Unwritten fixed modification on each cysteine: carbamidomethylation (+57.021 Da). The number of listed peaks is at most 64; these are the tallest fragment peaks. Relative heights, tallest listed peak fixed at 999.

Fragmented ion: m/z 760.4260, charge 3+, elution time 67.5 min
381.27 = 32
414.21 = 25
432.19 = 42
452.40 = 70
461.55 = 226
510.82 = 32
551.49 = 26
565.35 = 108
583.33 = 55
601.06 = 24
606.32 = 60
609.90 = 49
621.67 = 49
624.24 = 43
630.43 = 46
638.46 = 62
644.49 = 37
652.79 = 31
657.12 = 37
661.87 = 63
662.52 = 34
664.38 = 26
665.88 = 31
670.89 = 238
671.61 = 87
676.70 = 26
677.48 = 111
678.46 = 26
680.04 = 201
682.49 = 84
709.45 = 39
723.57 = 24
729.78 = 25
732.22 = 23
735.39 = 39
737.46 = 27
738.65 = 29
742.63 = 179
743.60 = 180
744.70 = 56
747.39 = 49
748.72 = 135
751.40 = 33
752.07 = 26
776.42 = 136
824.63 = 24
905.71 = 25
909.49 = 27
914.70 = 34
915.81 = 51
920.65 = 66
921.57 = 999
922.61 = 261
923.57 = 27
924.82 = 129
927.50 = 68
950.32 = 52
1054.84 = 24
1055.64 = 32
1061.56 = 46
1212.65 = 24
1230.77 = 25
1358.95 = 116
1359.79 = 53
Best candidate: VASSSPLK[+6.0201]PTSPTVPDASVASLR[+6.0201] (very strong, 99%)
Calculated mass: 2278.2571 Da
Precursor error: -0.4 ppm
Explained intensity: 60%
Backbone bonds with an ion: 11 of 22
Source protein: ATP-dependent helicase FUN30 (FUN30, P31380)
Protein positions: 24-46
Marked peaks: 381.27 is y3; 452.40 is y4; 551.49 is y5; 638.46 is y6; 709.45 is y7; 824.63 is y8; 921.57 is y9; 461.55 is y9++; 609.90 is y12++; 924.82 is y18++; 432.19 is b5; 776.42 is b8; 1061.56 is b11; 630.43 is b13++; 1358.95 is b14; 680.04 is b14++; 914.70 is b19++; 743.60 is y15-H2O++; 414.21 is b5-H2O; 670.89 is b14-H2O++; 922.61 is y9 13C; 1359.79 is b14 13C

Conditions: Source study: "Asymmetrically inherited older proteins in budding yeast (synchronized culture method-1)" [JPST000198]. Organism: Saccharomyces cerevisiae. Sample conditions: material: mother cells; treatment: alpha-factor synchronization; time: one cell cycle after G1 release; fraction: fraction 22. Digestion of the proteins employed trypsin. Acquisition was done on LTQ Orbitrap. Fragment masses are of low resolution, good to about 0.5 m/z.